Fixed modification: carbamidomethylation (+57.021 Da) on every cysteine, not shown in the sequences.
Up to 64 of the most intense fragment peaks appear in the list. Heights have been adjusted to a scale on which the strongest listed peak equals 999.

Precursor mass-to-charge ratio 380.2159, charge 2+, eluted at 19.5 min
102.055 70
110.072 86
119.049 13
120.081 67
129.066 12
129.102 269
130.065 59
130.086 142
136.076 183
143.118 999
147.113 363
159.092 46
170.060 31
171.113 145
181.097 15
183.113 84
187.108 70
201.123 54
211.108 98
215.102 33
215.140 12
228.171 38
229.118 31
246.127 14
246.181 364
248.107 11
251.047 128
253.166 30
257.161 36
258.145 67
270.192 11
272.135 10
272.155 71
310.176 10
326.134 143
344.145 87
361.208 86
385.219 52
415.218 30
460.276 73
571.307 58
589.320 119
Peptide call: GLEVDVK (prob. 0.99)
Modified residues: none
Formula: C33H58N8O12
Explained intensity: 75%
Bond coverage: 5 of 6
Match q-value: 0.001
Residues whose order the peaks leave open: G1-L2
Identified fragments: 147.113 y1, 246.181 y2, 361.208 y3, 460.276 y4, 589.320 y5, 171.113 b2, 129.102 y1-H2O, 130.086 y1-NH3, 228.171 y2-H2O, 571.307 y5-H2O, 143.118 a2, 187.108 VD-CO internal, 201.123 EV-CO internal, 211.108 EV-H2O internal, 215.102 VD internal, 229.118 EV internal, 326.134 EVD-H2O internal, 344.145 EVD internal, 102.055 Imm-E

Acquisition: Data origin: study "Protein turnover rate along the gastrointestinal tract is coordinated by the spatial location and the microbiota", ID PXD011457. The material is from Mus musculus. The study measures protein turnover and expression of intestinal epithelial cell proteins in mice by in vivo stable isotope labelling over time. Five intestinal segments are compared, and germ-free mice are compared with conventionally raised mice. The sample: fraction: SAX fraction pH 3. The proteins had been digested by trypsin. Precursor fragmentation: HCD.